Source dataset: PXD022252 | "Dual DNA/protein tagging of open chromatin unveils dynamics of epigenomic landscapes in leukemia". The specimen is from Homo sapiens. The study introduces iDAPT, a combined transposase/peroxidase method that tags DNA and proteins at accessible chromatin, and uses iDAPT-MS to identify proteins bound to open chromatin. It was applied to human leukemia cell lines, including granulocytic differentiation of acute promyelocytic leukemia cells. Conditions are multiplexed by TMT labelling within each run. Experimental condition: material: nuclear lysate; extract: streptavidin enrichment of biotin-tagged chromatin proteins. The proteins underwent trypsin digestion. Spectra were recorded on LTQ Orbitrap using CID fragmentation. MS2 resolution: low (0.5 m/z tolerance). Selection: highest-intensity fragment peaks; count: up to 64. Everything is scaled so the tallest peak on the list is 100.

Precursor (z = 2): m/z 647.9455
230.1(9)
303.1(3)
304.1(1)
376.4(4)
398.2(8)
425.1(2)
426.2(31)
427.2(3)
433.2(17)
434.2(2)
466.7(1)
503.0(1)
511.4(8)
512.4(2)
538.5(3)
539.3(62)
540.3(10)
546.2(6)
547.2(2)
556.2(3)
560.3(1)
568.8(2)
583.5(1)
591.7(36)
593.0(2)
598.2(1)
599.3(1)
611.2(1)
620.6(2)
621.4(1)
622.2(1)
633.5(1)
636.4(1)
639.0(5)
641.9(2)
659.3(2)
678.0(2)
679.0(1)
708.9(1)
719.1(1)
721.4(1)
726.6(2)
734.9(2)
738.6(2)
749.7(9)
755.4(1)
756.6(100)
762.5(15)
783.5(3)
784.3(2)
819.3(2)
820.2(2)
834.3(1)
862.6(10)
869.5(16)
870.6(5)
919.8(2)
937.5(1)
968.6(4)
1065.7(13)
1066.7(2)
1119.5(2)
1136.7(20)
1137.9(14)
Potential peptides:
- (tmt)-PVLPLIGK(tmt) (very high, 99%)
Bonds covered: 7 of 7
Protein: G patch domain-containing protein 8 (GPATCH8, Q9UKJ3)
Residues: 1143-1150
Species: Homo sapiens
Peak identities: y(5) = 756.6 | b(3) = 539.3 | b(2) = 426.2 | y(2) = 433.2 | y(6) = 869.5 | b(3) isotope = 540.3 | b(6) = 862.6 | a(3) = 511.4 | a(2) = 398.2 | y(3) = 546.2 | y(6) isotope = 870.6 | p-H2O++ = 639.0 | y(1) = 376.4 | y(7) = 968.6 | b(2) isotope = 427.2 | y(4) = 659.3 | y(3) isotope = 547.2 | y(2) isotope = 434.2